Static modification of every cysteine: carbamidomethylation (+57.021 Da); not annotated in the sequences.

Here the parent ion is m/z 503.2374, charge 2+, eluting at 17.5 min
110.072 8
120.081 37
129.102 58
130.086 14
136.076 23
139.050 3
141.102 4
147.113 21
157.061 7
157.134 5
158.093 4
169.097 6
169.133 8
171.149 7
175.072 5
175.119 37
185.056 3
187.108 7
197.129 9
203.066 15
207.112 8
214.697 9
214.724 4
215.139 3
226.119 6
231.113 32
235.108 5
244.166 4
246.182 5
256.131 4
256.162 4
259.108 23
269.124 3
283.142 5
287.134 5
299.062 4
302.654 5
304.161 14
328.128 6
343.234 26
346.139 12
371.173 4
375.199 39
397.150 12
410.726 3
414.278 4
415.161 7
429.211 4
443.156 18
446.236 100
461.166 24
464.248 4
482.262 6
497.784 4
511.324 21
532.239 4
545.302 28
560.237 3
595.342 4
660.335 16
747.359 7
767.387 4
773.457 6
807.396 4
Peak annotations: 175.12 is y1 | 304.16 is y2 | 375.20 is y3 | 446.24 is y4 | 545.30 is y5 | 660.34 is y6 | 747.36 is y7 | 259.11 is b2 | 346.14 is b3 | 461.17 is b4 | 560.24 is b5 | 158.09 is y1-NH3 | 287.13 is y2-NH3 | 429.21 is y4-NH3 | 328.13 is b3-H2O | 443.16 is b4-H2O | 231.11 is a2 | 532.24 is a5 | 175.07 is int. SD-CO | 185.06 is int. SD-H2O | 203.07 is int. SD | 207.11 is int. FS-CO | 235.11 is int. FS | 120.08 is imm F
Sequence: (-17.03)-QFSDVAAER
Reliability: 99%
Other possibilities: nothing close
Modified residues: cyclisation to pyroglutamate on the N-terminus
Monoisotopic mass: 1004.4563 Da
Precursor mass error: +3.9 ppm
Explained intensity: 56%
Cleavages seen: 7 of 8
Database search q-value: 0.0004
Observed mass: 1004.460 Da
Stretches of unproven order: Q1-F2

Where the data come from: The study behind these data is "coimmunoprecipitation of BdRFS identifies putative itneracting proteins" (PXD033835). This sample is of Brachypodium distachyon origin. The protease here was trypsin. Instrument: Q Exactive HF, HCD.